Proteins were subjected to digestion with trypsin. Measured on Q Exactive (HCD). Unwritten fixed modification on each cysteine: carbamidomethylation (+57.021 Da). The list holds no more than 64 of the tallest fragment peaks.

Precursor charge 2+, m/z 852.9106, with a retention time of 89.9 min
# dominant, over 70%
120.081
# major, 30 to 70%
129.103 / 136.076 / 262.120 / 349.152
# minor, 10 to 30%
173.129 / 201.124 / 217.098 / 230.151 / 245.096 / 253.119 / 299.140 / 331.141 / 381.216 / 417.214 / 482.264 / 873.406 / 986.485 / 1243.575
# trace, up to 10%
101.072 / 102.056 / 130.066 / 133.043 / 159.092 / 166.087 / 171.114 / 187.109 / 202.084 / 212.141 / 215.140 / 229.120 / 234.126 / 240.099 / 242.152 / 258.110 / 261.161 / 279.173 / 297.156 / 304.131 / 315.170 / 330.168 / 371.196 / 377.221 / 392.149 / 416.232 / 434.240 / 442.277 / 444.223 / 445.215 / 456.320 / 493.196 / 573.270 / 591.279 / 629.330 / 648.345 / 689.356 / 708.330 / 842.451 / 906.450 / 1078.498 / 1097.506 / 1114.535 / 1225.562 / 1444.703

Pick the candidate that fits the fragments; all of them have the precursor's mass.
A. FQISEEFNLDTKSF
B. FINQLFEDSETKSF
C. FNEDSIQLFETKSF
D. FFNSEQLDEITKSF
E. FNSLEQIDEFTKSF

E - FNSLEQIDEFTKSF. The counts of b and y ions that match are 4 for A, 5 for B, 5 for C, 4 for D and 12 for E.

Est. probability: 0.99
Ion assignments: 120.081 imm(F), 262.120 b2+, 349.152 b3+, 331.141 b3-H2O+, 230.151 int. TK, 381.216 y3+, 873.406 y7+, 173.129 int. SL-CO, 482.264 y4+, 201.124 int. SL, 1243.575 y10+, 245.096 b2-NH3+, 253.119 y2+, 986.485 y8+, 444.223 b4-H2O+, 101.072 imm(Q), 166.087 y1+, 102.056 imm(E), 629.330 y5+, 202.084 int. NS, 258.110 int. EQ, 242.152 int. QI, 1114.535 y9+, 392.149 int. DEF, 330.168 int. SLE, 315.170 int. NSL, 297.156 int. NSL-H2O, 591.279 b5+, 1097.506 y9-NH3+, 240.099 int. EQ-H2O, 234.126 a2+, 1225.562 y10-H2O+, 573.270 b5-H2O+, 377.221 int. FTK, 212.141 int. TK-H2O, 445.215 b4-NH3+, 493.196 int. DEFT, 371.196 int. LEQ, 229.120 int. ID